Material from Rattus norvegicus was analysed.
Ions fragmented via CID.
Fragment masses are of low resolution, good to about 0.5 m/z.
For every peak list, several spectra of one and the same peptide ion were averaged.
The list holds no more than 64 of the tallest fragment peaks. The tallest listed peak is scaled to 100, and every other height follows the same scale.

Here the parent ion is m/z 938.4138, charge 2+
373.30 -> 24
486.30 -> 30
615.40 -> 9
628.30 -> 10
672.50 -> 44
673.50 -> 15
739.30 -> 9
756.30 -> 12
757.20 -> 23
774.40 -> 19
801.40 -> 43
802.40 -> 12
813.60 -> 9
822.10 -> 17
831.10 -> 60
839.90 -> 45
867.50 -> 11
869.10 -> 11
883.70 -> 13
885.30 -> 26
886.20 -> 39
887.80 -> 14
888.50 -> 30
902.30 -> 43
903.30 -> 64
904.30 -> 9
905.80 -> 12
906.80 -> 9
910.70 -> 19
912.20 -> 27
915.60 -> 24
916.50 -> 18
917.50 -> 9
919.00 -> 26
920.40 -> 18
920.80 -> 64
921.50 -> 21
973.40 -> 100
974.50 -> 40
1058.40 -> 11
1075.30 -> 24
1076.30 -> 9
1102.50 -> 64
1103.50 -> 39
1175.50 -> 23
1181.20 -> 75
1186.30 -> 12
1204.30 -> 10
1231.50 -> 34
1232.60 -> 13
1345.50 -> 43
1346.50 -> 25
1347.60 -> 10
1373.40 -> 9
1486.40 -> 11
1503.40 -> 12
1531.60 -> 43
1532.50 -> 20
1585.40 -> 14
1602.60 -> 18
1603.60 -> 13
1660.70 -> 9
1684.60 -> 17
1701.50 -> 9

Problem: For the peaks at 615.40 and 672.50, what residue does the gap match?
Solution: The spacing comes out at 57.10. That corresponds to glycine (G), residue mass 57.02.

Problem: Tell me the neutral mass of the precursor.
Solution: M = (m/z − 1.00728) × 2 = 1874.813 Da.

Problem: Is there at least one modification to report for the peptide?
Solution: No modification to report.

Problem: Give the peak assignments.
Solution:
ion	m/z
y9	973.40
y10	1102.50
b8	903.30
y15++	831.10
y6	672.50
y12	1345.50
y7	801.40
y14	1531.60
y9 13C	974.50
y10 13C	1103.50
y11	1231.50
y4	486.30
b8-H2O	885.30
y12 13C	1346.50
y3	373.30
b10	1075.30
b7-NH3	757.20
y14 13C	1532.50
b15	1602.60
b16-NH3	1684.60
y6 13C	673.50
y11 13C	1232.60
b15 13C	1603.60
y7 13C	802.40
b11-H2O	1186.30
b7-H2O	756.30
b14	1503.40
b10-NH3	1058.40
b11	1204.30
b6-NH3	628.30
y15	1660.70
b13-NH3	1373.40
b10 13C	1076.30
y5	615.40
b8 13C	904.30

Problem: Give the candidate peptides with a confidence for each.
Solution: SQEGENEEGDEGELVVR
How sure: 99%

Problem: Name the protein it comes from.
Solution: Phosphatidylinositol 3,4,5-trisphosphate 5-phosphatase 1 (Inpp5d, P97573), residues 765 to 781.

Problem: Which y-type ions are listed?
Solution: y3, y4, y5, y6, y7, y9, y10, y11, y12, y14 and y15.